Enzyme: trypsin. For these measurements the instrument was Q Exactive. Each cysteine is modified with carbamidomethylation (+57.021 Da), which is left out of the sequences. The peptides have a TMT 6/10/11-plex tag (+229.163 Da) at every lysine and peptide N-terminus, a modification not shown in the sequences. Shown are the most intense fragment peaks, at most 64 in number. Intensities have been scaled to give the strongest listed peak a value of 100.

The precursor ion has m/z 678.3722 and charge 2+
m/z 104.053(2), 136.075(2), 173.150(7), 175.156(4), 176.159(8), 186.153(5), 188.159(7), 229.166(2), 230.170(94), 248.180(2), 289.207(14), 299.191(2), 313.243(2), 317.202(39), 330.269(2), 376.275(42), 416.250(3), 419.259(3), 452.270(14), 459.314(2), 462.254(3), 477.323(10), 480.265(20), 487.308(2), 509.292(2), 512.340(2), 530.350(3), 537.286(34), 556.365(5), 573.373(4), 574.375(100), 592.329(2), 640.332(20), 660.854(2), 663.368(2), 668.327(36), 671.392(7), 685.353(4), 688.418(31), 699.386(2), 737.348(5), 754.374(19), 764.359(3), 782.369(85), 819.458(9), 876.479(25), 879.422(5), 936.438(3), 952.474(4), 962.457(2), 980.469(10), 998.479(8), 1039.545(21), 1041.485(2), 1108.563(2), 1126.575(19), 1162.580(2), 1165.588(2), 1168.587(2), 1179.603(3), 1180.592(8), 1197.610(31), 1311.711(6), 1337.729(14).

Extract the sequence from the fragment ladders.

Converting the precursor at m/z 678.3722 (2+) to neutral mass gives 1354.730 Da.

y series from the C-terminal end, starting value H2O + H+ (19.018):
y1 376.275: +357.257 = K(+229.16)
y2 477.323: +101.048 = T
y3 574.375: +97.052 = P
y4 688.418: +114.043 = N
y5 819.458: +131.040 = M
y6 876.479: +57.021 = G
y7 1039.545: +163.066 = Y
The gap from the last y ion to the whole peptide (MH+) is 316.19, which corresponds to S with the terminal +229.16

For the b series, read from the N-terminus and start from a proton (1.007):
b1 317.202: +316.195 = S with the terminal +229.16
b2 480.265: +163.063 = Y
b3 537.286: +57.021 = G
b4 668.327: +131.041 = M
b5 782.369: +114.042 = N
b6 879.422: +97.053 = P
b7 980.469: +101.047 = T
What remains between the final b ion and the whole peptide (MH+, less water)? 357.26 = K(+229.16)

The peptide assignment is SYGMNPTK, for which the calculated mass is 1354.732 Da.

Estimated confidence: 0.99
Ions assigned: 104.053 imm. M; 136.075 imm. Y; 230.170 intact tag; 289.207 a1; 317.202 b1; 376.275 y1; 452.270 a2; 459.314 y2-H2O; 462.254 b2-H2O; 477.323 y2; 480.265 b2; 509.292 a3; 537.286 b3; 556.365 y3-H2O; 574.375 y3; 640.332 a4; 668.327 b4; 671.392 y4-NH3; 688.418 y4; 754.374 a5; 764.359 b5-H2O; 782.369 b5; 819.458 y5; 876.479 y6; 879.422 b6; 952.474 a7; 962.457 b7-H2O; 980.469 b7; 1039.545 y7